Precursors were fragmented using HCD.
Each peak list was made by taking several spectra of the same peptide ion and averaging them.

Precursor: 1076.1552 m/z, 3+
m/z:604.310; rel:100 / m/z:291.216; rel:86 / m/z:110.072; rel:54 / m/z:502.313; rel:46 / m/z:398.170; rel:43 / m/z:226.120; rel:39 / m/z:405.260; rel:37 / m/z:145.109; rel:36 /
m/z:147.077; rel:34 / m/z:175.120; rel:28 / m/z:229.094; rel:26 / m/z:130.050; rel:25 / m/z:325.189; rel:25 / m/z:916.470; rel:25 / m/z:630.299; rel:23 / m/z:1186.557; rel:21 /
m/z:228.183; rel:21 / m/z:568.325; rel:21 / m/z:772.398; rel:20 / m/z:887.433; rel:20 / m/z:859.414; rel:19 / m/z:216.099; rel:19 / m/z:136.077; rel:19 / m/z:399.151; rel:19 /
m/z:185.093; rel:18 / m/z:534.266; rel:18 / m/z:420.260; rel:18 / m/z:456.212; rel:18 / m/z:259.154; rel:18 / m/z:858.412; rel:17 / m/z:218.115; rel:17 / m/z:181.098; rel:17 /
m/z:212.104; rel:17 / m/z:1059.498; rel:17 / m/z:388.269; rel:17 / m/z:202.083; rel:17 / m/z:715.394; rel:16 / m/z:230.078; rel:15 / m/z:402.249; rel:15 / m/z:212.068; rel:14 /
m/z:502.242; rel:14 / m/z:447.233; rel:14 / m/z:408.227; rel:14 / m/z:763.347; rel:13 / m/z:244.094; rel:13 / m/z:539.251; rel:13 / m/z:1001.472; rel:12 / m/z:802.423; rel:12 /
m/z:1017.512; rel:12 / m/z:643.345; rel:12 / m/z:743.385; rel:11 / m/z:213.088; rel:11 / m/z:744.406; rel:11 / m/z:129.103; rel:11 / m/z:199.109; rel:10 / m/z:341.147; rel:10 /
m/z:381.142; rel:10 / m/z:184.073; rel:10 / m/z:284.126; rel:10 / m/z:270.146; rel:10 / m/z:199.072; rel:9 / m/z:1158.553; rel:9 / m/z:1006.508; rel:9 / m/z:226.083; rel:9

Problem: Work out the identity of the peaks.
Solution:
291.216  y(1) +K(+144.10)
405.260  y(2) +N
568.325  y(3) +Y
715.394  y(4) +F
802.423  y(5) +S
916.470  y(6) +N
1017.512  y(7) +T
259.154  b(1) +(+144.10)-N
502.242  b(3) +NE
630.299  b(4) +Q
743.385  b(5) +L
858.412  b(6) +D
1059.498  b(8) +SN
1158.553  b(9) +V
398.170  SFY internal
110.072  H immonium
136.077  Y immonium
145.109  intact tag

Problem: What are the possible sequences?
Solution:
* (+144.10)-NNEQLDSNVNHDNVDENNTNSFYNK(+144.10) - 0.99

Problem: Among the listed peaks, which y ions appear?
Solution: y1, y2, y3, y4, y5, y6 and y7.

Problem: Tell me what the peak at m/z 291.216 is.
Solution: m/z 291.216 is due to y(1), that is, the last residue (K), charge 1+.

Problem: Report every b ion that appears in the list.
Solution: b1, b3, b4, b5, b6, b8 and b9.